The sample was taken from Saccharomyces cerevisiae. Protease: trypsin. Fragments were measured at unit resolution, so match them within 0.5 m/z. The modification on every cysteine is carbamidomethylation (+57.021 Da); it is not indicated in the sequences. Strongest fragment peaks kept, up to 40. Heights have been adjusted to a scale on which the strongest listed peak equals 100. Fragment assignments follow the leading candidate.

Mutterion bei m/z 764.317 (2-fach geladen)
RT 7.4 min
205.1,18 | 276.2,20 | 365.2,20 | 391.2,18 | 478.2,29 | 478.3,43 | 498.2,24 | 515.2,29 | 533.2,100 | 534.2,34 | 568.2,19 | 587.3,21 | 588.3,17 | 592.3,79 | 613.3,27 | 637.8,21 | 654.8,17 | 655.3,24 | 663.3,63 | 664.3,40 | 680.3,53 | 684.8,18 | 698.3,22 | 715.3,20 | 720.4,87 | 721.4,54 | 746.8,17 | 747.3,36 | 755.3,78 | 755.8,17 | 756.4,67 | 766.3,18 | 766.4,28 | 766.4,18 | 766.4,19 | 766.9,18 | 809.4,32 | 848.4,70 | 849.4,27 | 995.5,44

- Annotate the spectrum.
  - y2, 276.2
- y3, 391.2
- y4, 478.3
- y8++, 498.2
- b5-H2O, 515.2
- b5, 533.2
- b5 13C, 534.2
- y5, 592.3
- y11++, 663.3
- b6, 680.3
- y6, 720.4
- precursor-H2O++, 755.3
- y7, 848.4
- y7 13C, 849.4
- y8, 995.5

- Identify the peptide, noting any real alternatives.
  SDTNDFQQNSDTR (0.99)

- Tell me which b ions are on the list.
  b5 and b6.

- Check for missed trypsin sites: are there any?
  None.

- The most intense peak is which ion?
  m/z 533.2: b5, the first 5 residues (SDTND), charge 1+.